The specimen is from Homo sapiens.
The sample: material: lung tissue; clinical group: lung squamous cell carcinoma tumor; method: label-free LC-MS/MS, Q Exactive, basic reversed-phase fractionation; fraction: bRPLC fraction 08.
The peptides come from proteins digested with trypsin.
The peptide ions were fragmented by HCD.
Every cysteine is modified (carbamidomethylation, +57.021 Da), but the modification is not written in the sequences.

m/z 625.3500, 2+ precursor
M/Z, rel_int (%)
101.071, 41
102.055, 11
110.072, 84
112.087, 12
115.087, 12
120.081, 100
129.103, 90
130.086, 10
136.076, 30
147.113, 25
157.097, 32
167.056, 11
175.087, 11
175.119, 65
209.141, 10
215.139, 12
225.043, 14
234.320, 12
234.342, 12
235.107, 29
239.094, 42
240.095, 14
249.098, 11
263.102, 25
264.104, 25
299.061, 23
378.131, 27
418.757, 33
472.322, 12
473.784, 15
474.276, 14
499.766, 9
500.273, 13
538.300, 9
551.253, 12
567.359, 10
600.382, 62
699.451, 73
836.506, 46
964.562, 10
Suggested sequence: [Carbamyl]-LEQHVQALLR
Chance of being right: 90%
Formula: C54H92N18O16
Calculated monoisotopic mass: 1248.6939 Da
Share of listed intensity explained: 55%
Bond coverage: 7 of 9
From protein: Protein mono-ADP-ribosyltransferase PARP10 (PARP10, Q53GL7)
Fragment assignments: 175.119 y1 +R, 472.322 y4 +ALL, 600.382 y5 +Q, 699.451 y6 +V, 836.506 y7 +H, 418.757 y7²⁺, 964.562 y8 +Q, 157.097 b1 +[Carbamyl]-L, 551.253 b4 +EQH, 538.300 b9²⁺, 474.276 y8-NH3²⁺, 129.103 a1, 101.071 Q immonium, 102.055 E immonium, 110.072 H immonium, 112.087 R-NH3 immonium